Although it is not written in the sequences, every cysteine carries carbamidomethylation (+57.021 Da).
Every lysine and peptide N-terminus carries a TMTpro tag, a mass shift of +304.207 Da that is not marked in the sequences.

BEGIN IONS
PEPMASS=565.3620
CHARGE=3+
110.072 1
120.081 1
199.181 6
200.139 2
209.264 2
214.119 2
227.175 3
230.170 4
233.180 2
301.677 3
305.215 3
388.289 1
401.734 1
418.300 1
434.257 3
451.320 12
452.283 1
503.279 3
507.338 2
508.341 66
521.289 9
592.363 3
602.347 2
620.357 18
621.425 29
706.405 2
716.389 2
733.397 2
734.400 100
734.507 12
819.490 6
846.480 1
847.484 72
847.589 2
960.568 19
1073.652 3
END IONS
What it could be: {"ESVNLLLLGK": "very strong"}
Share of listed intensity explained: 94%; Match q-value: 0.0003; Precursor neutral mass: 1693.064 Da
Marked peaks: 199.181 (internal LL-CO); 214.119 (internal VN); 227.175 (internal LL); 305.215 (whole tag); 434.257 (b1+); 451.320 (y1+); 503.279 (b2-H2O+); 508.341 (y2+); 521.289 (b2+); 592.363 (a3+); 602.347 (b3-H2O+); 620.357 (b3+); 621.425 (y3+); 706.405 (a4+); 716.389 (b4-H2O+); 734.400 (b4+); 734.507 (y4+); 819.490 (a5+); 847.484 (b5+); 847.589 (y5+); 960.568 (b6+); 1073.652 (b7+)

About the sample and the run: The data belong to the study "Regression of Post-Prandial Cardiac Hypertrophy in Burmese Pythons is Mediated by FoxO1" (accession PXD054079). The origin of the sample is Python bivittatus. Conditions of this sample: material: heart ventricle tissue; mixed: pooled feeding timepoints (TMT multiplex). The proteins underwent trypsin digestion. MS used: Q Exactive HF-X. These are deconvoluted peaks, so an ion of higher charge, the precursor included, can appear at its 1+ m/z.